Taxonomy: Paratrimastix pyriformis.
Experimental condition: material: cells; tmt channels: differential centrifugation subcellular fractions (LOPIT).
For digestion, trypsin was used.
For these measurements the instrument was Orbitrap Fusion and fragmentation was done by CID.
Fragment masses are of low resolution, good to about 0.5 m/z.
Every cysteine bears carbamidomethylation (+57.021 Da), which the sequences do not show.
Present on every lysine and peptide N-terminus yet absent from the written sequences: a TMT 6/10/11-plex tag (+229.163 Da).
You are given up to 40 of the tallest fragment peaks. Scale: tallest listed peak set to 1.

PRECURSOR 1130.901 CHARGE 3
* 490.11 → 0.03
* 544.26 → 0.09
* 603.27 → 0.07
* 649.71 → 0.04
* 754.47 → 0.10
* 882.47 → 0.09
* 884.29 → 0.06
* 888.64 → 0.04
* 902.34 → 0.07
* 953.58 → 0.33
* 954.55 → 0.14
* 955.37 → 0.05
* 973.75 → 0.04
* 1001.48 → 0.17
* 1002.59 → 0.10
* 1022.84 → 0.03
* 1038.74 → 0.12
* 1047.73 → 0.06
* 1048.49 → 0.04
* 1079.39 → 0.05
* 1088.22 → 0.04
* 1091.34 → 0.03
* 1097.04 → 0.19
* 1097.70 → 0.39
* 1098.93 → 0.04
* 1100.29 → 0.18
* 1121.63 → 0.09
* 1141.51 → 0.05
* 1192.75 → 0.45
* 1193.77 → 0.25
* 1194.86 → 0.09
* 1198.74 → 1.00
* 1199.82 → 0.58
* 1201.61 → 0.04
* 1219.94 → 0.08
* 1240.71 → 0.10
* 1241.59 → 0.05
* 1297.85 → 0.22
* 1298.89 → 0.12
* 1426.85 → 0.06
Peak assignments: 490.11 (y4), 603.27 (y5 +L), 888.64 (y8 +DAV), 1198.74 (y11 +PVN), 1297.85 (y12 +V), 1426.85 (y13 +E), 1100.29 (y21²⁺), 1219.94 (y24²⁺ +PAA), 544.26 (b3 +QGE), 754.47 (b5 +PI), 882.47 (b6 +Q), 953.58 (b7 +A), 1121.63 (b9 +PA), 1192.75 (b10 +A), 1047.73 (b19²⁺), 1097.04 (b20²⁺ +V), 1038.74 (b19-H2O²⁺), 1088.22 (b20-H2O²⁺), 954.55 (b7+i), 1193.77 (b10+i), 1199.82 (y11+i), 1298.89 (y12+i)
Interpretation: QGEPIQAPAAPGTEAESTEVPVNDAVLEDAR
Estimated confidence: fairly high
PTMs: only the fixed ones; Cleavages seen: 12 of 30; Order not fixed by the main ion series: Q1-E3, P4-I5, P8-A9, P11-T18, P21-N23, D24-V26, E28-R31